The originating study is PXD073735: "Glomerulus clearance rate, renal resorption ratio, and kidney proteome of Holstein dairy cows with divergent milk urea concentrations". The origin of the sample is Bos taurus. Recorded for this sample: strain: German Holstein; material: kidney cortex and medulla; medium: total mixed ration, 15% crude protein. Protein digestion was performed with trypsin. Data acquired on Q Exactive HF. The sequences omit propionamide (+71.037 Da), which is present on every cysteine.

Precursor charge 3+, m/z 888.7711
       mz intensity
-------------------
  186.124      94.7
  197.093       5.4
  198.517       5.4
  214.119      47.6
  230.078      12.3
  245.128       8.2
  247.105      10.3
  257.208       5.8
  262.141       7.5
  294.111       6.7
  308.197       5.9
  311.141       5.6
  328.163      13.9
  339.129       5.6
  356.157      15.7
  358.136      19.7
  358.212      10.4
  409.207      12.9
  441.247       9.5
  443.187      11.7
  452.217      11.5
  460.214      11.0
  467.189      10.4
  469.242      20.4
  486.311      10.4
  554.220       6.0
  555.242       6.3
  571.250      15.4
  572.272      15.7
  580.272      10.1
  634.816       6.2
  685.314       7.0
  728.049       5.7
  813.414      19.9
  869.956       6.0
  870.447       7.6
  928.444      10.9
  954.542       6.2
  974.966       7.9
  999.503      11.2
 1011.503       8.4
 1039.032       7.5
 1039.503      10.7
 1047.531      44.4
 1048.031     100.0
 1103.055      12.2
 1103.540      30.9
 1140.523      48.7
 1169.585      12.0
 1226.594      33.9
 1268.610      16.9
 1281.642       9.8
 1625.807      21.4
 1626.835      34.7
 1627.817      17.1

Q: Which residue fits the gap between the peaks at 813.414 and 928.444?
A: The residue matching the gap of 115.030 is aspartate (D), residue mass 115.027.

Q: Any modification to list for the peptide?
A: Nope.

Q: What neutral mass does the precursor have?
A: M = (m/z − 1.00728) × 3 = 2663.291 Da.

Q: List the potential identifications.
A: NVNDQPSGNLPFLKPDDIQYFDK
Assignment confidence: 0.99

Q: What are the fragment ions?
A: y2 +DK 262.141 | y3 +F 409.207 | y4 +Y 572.272 | y6 +IQ 813.414 | y7 +D 928.444 | y9 +PD 1140.523 | y10 +K 1268.610 | y10²⁺ 634.816 | y13 +PFL 1625.807 | y14²⁺ +L 869.956 | y18²⁺ 1047.531 | b2 +NV 214.119 | b3 +N 328.163 | b4 +D 443.187 | b5 +Q 571.250 | y4-NH3 555.242 | y18-NH3²⁺ 1039.032 | y19-NH3²⁺ 1103.055 | b2-NH3 197.093 | b3-NH3 311.141 | b5-NH3 554.220 | a2 186.124 | int(ND) 230.078 | int(PF) 245.128 | int(PSGN) 356.157 | int(NDQ) 358.136 | int(LPF) 358.212 | int(PSGNL) 469.242 | int(PFLK) 486.311 | y18²⁺ iso1 1048.031

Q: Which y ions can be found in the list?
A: y2, y3, y4, y6, y7, y9, y10, y13, y14 and y18.

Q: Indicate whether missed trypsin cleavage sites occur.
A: Count: 0.